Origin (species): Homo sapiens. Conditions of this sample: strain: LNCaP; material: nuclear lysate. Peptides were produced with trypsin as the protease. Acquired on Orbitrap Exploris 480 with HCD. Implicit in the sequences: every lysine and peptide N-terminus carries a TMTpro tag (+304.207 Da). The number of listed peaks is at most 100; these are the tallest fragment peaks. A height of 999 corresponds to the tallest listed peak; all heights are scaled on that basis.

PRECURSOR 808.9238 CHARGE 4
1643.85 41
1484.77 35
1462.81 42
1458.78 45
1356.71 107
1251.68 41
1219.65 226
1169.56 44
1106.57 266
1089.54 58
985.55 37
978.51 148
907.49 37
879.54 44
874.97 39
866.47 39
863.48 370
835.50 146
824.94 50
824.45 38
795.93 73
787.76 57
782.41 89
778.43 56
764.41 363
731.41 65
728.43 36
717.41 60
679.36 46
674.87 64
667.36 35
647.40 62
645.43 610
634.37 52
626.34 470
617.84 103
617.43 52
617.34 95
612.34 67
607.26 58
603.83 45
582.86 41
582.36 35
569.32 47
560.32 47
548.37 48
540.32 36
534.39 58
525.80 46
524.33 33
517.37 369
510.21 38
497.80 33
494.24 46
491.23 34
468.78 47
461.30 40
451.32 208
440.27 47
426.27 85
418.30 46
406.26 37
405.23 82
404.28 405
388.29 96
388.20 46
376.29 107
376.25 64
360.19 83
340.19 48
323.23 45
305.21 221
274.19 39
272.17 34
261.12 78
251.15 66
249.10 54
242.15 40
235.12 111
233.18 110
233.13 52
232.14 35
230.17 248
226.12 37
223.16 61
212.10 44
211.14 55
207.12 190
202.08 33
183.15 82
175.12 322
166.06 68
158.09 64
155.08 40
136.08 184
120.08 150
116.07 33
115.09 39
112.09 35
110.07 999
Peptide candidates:
- VIQPHGGGSNPLEGTQHLQDVPYVMVR [99%]
Modified residues: only the fixed ones
Precursor error: -3.8 ppm
Share of listed intensity explained: 73%
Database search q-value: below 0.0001
Protein: Desmoglein-2 (DSG2, Q14126)
Residues: 991-1017
Observed mass: 3231.666 Da
Peak labels: 110.07 (immonium H); 645.43 (b3); 626.34 (b10 2+); 404.28 (b1); 863.48 (y7); 517.37 (b2); 764.41 (y6); 175.12 (y1); 1106.57 (y9); 1219.65 (y10); 305.21 (cleaved tag); 207.12 (PH-CO internal); 136.08 (immonium Y); 978.51 (y8); 235.12 (PH internal); 1356.71 (y11); 376.29 (a1); 617.84 (b10-NH3 2+); 617.34 (b10-H2O 2+); 360.19 (VPY internal); 405.23 (y3); 183.15 (PL-CO internal); 261.12 (PY internal); 795.93 (b13 2+); 251.15 (HL internal); 731.41 (b12 2+); 158.09 (y1-NH3); 674.87 (b11 2+); 223.16 (HL-CO internal); 1089.54 (y9-NH3); 211.14 (PL internal); 233.13 (PY-CO internal); 617.43 (a3); 824.94 (b14 2+ M+1); 340.19 (PLE internal); 440.27 (b5 2+); 468.78 (b6 2+); 569.32 (b9 2+); 560.32 (b9-H2O 2+); 388.20 (y3-NH3); 494.24 (HLQD internal); 525.80 (b8 2+); 212.10 (NP internal); 879.54 (b5); 1251.68 (b10); 242.15 (IQ internal); 274.19 (y2); 874.97 (b15 2+); 824.45 (b14 2+); 226.12 (QP internal); 112.09 (immonium R-NH3); 667.36 (y5); 1484.77 (y12); 491.23 (PYVM internal); 202.08 (SN internal)